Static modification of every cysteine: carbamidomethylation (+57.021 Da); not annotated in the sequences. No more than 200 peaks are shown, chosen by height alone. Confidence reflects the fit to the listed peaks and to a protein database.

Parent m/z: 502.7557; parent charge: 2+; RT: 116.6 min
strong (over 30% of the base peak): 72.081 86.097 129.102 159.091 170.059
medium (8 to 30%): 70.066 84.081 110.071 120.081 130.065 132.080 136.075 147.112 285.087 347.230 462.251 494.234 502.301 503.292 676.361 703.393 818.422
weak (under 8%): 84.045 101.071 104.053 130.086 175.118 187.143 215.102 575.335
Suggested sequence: WDQLDSLK
Est. probability: 99%
Modified residues: none
Chemical formula: C45H69N11O15
Calculated mass: 1003.4975 Da
Mass error: -0.6 ppm
Cleavages seen: 6 of 7
Source protein: ATP-dependent RNA helicase, specific for 23S rRNA (dbpA, Q88D75)
Residues: 369-376
Species: Pseudomonas putida
Residues the ladder does not order: S6-L7
What each peak is: {"147.112": "y1", "347.230": "y3", "462.251": "y4", "575.335": "y5", "703.393": "y6", "818.422": "y7", "129.102": "y1-H2O", "130.086": "y1-NH3", "494.234": "p-NH3++", "84.045": "imm Q-NH3", "84.081": "imm K-NH3", "86.097": "imm L/I", "101.071": "imm Q", "159.091": "imm W"}

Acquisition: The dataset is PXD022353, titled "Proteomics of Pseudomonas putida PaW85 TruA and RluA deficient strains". Material from Pseudomonas putida KT2440 was analysed. Sample details: strain: PaW85 (KT2440 isogenic); material: whole cells; genotype: wild type; medium: M9 glucose + casamino acids; time: mid-log phase. The protein sample was treated with trypsin for digestion. The mass spectrometer was LTQ Orbitrap XL.